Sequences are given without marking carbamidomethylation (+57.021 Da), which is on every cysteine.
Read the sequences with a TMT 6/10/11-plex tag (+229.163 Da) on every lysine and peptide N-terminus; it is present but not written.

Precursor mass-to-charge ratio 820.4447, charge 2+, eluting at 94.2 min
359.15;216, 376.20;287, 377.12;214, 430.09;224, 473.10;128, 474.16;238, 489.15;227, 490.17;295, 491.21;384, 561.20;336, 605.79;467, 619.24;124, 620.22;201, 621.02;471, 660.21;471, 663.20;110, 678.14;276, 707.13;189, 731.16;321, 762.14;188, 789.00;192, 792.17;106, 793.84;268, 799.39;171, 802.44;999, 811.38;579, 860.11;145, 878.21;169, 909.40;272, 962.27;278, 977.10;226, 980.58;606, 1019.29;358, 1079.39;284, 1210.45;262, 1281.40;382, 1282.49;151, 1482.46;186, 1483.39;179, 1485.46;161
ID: EAMVAFFNAAIAR (confident, 99%)
Mods: only the fixed ones
Molecular formula: C72[13C]4H119N18[15N]O19S
Monoisotopic mass: 1638.8755 Da
Share of listed intensity explained: 46%
Bonds covered: 5 of 12
From protein: Golgin subfamily A member 2 (Golga2, Q921M4)
Species: Mus musculus
Measured neutral mass: 1638.875 Da
Residues whose order the peaks leave open: E1-A2, F7-R13
Ion assignments: 762.14 [y7]; 909.40 [y8]; 980.58 [y9]; 491.21 [y9++]; 1079.39 [y10]; 605.79 [y11++]; 561.20 [b3]; 660.21 [b4]; 731.16 [b5]; 878.21 [b6]; 359.15 [y3 or b1]; 430.09 [y4 or b2]; 1210.45 [y11 or b9]; 1281.40 [y12 or b10]; 811.38 [p-H2O++]

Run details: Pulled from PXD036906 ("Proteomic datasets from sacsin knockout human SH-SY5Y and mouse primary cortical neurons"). This one is from Mus musculus. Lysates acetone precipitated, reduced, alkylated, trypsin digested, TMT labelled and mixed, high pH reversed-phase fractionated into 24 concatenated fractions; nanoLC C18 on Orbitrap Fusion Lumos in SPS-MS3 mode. The digestion used trypsin. Peptide fragmentation: CID. MS2 resolution: low (0.5 m/z tolerance).